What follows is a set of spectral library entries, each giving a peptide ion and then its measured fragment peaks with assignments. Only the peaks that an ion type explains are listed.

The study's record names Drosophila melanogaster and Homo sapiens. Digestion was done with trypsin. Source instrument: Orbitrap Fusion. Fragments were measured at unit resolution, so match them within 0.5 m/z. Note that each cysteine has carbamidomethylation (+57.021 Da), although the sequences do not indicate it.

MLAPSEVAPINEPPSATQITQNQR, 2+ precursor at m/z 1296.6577
157.11 | 11 y1-H2O / 175.05 | 17 y1 / 217.09 | 14 a2 /
245.03 | 13 b2 / 298.07 | 8 b3-H2O / 303.14 | 14 y2 /
316.17 | 26 b3 / 385.12 | 40 a4 / 395.11 | 9 b4-H2O /
413.14 | 100 b4 / 414.06 | 19 b4 iso1 / 417.16 | 29 y3 /
545.15 | 23 y4 / 611.23 | 18 b6-H2O / 629.18 | 35 b6 /
630.12 | 8 b6 iso1 / 646.17 | 63 y5 / 647.19 | 20 y5 iso1 /
670.92 | 44 y12 2+ / 700.27 | 35 a7 / 710.23 | 19 b7-H2O /
711.29 | 10 b7-H2O iso1 / 728.28 | 51 b7 / 729.25 | 18 b7 iso1 /
759.37 | 18 y6 / 760.27 | 11 y6 iso1 / 771.28 | 11 a8 /
781.27 | 14 b8-H2O / 799.30 | 49 b8 / 800.20 | 24 b8 iso1 /
887.38 | 19 y7 / 897.58 | 49 y16 2+ / 933.17 | 34 y17 2+ /
988.38 | 29 y8 / 1009.50 | 9 b10 / 1059.54 | 13 y9 /
1129.84 | 8 y21-H2O 2+ / 1139.25 | 68 y21 2+ / 1243.53 | 15 y11 /
1244.40 | 10 y11 iso1 / 1252.54 | 15 b12 / 1340.57 | 44 y12 /
1341.55 | 27 y12 iso1 / 1793.71 | 13 y16 / 1794.68 | 17 y16 iso1
Conf.: confident, 99%